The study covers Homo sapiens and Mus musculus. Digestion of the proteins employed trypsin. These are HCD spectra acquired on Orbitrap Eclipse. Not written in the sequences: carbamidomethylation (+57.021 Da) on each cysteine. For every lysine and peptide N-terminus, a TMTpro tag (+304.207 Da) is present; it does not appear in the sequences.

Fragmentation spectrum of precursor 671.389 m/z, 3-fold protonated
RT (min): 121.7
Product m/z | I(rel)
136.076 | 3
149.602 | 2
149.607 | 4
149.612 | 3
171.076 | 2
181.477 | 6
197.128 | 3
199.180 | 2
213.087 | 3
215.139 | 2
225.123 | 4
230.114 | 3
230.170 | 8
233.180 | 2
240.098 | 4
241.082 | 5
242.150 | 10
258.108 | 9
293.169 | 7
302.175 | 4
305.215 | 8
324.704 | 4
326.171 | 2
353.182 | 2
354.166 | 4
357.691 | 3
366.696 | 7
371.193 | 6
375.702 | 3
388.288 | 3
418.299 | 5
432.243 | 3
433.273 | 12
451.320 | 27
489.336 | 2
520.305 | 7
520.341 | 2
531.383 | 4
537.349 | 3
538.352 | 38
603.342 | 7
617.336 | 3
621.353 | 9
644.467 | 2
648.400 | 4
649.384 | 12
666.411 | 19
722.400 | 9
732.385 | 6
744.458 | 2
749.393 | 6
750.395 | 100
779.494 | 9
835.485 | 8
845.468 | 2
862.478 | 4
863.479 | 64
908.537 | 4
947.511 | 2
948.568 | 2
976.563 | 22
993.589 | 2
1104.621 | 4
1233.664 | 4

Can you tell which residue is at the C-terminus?
K = lysine.

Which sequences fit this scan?
QSTEILQELQSK, probability 0.99

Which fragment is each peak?
451.320 y1; 538.352 y2; 666.411 y3; 779.494 y4; 908.537 y5; 433.273 b1; 520.305 b2; 621.353 b3; 750.395 b4; 863.479 b5; 976.563 b6; 1104.621 b7; 1233.664 b8; 520.341 y2-H2O; 648.400 y3-H2O; 649.384 y3-NH3; 324.704 y3-H2O++; 603.342 b3-H2O; 732.385 b4-H2O; 845.468 b5-H2O; 722.400 a4; 835.485 a5; 948.568 a6; 230.114 int(QE-CO); 240.098 int(QE-H2O); 242.150 int(LQ); 258.108 int(QE); 353.182 int(LQE-H2O); 371.193 int(LQE); 305.215 tag ion

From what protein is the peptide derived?
Endophilin-A3 (SH3GL3, Q99963, Homo sapiens), residues 228 to 239; it is shared, with other genes numbering 1.

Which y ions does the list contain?
y1, y2, y3, y4 and y5.